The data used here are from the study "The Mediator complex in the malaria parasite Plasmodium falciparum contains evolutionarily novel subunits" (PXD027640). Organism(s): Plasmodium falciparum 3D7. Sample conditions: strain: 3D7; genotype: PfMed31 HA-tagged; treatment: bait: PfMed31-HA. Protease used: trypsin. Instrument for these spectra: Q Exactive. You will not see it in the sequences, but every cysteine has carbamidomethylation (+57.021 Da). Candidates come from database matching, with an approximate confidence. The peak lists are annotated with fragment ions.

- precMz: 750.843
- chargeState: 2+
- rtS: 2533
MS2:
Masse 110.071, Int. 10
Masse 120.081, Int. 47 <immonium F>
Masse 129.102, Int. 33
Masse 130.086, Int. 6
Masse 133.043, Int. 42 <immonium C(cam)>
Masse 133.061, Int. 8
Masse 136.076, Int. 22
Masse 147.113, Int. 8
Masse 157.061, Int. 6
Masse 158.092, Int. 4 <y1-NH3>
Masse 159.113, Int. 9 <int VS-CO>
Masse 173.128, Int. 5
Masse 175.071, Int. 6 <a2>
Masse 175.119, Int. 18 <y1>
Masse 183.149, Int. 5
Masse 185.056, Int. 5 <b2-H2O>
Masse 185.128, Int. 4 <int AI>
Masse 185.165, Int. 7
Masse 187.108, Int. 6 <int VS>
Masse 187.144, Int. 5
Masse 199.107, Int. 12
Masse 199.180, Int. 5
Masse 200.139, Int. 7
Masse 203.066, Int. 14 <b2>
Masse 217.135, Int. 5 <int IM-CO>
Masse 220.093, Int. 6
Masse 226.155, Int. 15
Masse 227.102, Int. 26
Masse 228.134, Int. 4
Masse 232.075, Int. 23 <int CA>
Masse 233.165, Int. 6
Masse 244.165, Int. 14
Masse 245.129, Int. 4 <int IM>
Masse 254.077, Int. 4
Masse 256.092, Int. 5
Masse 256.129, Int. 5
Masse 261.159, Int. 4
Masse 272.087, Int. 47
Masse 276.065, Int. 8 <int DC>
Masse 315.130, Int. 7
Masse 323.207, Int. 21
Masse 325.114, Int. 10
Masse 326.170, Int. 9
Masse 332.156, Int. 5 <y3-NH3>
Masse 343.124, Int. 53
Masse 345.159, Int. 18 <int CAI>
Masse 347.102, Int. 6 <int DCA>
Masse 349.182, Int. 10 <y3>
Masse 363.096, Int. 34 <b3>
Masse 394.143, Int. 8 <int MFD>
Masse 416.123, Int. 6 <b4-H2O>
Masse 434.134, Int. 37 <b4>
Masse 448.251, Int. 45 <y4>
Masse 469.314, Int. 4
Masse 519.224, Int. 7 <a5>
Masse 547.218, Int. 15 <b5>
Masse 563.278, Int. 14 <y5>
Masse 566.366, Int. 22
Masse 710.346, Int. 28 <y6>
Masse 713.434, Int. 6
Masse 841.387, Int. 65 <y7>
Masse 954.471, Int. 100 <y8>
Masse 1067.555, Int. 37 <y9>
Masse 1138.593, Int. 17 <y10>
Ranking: {"SDCAIIMFDVSSR": "secure"}
PTMs: only the fixed ones
Formula: C62H101N17O22S2
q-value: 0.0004
Protein: GTP-binding nuclear protein Ran (P38545)
Organism: Plasmodium falciparum